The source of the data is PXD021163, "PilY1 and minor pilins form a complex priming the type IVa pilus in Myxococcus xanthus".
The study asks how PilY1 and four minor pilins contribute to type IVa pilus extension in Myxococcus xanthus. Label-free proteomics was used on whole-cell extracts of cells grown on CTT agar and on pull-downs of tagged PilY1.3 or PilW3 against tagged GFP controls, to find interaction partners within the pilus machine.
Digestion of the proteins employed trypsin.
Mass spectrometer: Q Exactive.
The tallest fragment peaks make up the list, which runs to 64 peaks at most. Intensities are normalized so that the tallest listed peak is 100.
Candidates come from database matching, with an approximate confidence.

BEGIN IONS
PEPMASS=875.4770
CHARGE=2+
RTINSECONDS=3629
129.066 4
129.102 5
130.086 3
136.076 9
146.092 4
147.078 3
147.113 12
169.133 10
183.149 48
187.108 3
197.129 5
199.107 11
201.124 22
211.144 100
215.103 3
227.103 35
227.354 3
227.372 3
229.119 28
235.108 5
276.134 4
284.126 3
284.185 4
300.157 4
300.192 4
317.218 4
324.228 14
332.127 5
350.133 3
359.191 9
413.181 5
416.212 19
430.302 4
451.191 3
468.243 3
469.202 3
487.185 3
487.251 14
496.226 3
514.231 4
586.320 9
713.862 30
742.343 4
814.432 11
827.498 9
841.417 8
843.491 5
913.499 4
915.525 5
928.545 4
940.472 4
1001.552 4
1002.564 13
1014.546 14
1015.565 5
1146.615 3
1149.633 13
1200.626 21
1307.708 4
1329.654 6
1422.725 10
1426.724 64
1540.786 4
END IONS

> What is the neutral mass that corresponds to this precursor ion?
Applying (m/z − 1.00728) × 2 yields 1748.939 Da.

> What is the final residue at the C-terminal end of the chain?
K = lysine.

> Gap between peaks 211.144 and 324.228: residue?
Between the peaks lies a gap of 113.084, matching leucine or isoleucine (L/I), for which the residue mass is 113.084.

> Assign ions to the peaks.
y1 +K (147.113); y3 +PD (359.191); y4 +G (416.212); y5 +A (487.251); y6 +V (586.320); y8 +EV (814.432); y9 +V (913.499); y10 +T (1014.546); y11 +W (1200.626); y13 +PE (1426.724); y13(2+) (713.862); b2 +IP (211.144); b3 +I (324.228); y1-H2O (129.102); y1-NH3 (130.086); b10-H2O (1146.615); a2 (183.149); internal-AG (129.066); internal-PE-CO (199.107); internal-TV (201.124); internal-PE (227.103); internal-VE (229.119); internal-PEW (413.181); internal-PEWT (514.231); internal-PEWTVE (742.343)

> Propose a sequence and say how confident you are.
IPIPEWTVEVVAGPDK [0.99]